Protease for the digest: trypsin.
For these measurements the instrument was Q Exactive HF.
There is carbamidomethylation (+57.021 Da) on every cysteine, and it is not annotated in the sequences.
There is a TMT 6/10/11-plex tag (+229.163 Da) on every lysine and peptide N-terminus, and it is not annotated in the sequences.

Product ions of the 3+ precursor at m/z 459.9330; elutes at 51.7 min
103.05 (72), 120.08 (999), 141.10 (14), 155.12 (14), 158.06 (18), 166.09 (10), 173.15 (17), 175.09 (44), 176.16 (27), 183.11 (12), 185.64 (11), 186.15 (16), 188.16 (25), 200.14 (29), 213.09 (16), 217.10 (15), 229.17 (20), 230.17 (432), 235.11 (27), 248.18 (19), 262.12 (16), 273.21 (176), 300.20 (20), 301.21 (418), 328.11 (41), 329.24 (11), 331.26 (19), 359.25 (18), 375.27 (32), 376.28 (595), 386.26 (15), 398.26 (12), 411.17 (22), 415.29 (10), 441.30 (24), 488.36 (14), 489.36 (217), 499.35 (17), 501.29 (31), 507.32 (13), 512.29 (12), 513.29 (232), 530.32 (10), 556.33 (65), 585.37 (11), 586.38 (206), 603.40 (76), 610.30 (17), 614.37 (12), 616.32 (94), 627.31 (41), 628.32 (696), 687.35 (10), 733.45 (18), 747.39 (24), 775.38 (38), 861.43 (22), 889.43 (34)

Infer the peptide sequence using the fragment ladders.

Taking the precursor at m/z 459.9330 with its charge of 3+, we get a neutral mass of 1376.777 Da.

From the C-terminus, the y series, with water plus one proton (19.018) as its origin:
y1 376.28: +357.26 = K(+229.16)
y2 489.36: +113.08 = L/I
y3 603.40: +114.04 = N
Step from the last y ion to MH+: 774.38 = an unresolved gap

b series | from N-terminus | start H+ (1.007):
b1 301.21: +300.20 = A with the terminal +229.16
b2 398.26: +97.05 = P
b3 513.29: +115.03 = a gap consistent with D
b4 628.32: +115.03 = D
b5 775.38: +147.06 = F
b6 889.43: +114.05 = N
Delta (MH+ - H2O - last b): 470.34 = a gap, perhaps K(+229.16) + L/I

Result: AP<115.03>DFNLK, incomplete where a mass is shown. Any L could be I.

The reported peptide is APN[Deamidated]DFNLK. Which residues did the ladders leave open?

- N[Deamidated]: calculated 115.027, observed 115.03
Total: 1376.771 Da calculated, 1376.777 Da from the precursor.

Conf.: 0.99
Explained peaks:
376.28 → y1
489.36 → y2
603.40 → y3
301.21 → b1
398.26 → b2
513.29 → b3
628.32 → b4
775.38 → b5
889.43 → b6
359.25 → y1-NH3
586.38 → y3-NH3
733.45 → y4-NH3
610.30 → b4-H2O
273.21 → a1
747.39 → a5
861.43 → a6
213.09 → int. PN[Deamidated]
262.12 → int. FN
328.11 → int. PN[Deamidated]D
120.08 → imm F
230.17 → whole tag